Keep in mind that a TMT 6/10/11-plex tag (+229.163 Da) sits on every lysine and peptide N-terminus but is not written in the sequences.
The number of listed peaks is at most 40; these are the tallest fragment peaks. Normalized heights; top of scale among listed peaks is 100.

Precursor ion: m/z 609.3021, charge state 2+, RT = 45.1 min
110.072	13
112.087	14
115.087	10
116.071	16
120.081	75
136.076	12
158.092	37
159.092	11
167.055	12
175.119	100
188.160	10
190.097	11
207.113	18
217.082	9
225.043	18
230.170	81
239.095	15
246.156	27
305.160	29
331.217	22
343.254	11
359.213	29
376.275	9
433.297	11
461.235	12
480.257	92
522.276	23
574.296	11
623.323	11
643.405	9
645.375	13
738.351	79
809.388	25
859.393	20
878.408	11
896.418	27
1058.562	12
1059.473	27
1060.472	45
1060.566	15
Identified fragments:
y1 +R 175.119
y4 +ASF 480.257
y7 +YTD 859.393
b1 +E 359.213
b2 +Y 522.276
b3 +T 623.323
b4 +D 738.351
b5 +A 809.388
b6 +S 896.418
y1-17 158.092
y2-17 305.160
b6-18 878.408
a1 331.217
internal TD 217.082
immonium R-17 112.087
immonium F 120.081
immonium Y 136.076
cleaved tag 230.170
Assignment: EYTDASFR (confidence 99%)
PTMs: only the fixed ones
Chemical formula: C51[13C]4H81N12[15N]O18
Mass error: -2.5 ppm
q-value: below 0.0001
Measured neutral mass: 1216.590 Da
Residues the ladder does not order: none

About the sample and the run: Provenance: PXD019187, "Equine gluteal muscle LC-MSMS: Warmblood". Sample from Equus caballus. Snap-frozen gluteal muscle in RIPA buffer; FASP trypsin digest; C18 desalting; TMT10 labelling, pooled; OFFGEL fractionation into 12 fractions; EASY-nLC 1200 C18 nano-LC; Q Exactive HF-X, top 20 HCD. Sample conditions: strain: Warmblood; material: gluteus medius muscle; mixed groups: myofibrillar myopathy and control horses in one TMT10 set; extract: RIPA buffer protein extract, tryptic peptides. Digestion was done with trypsin.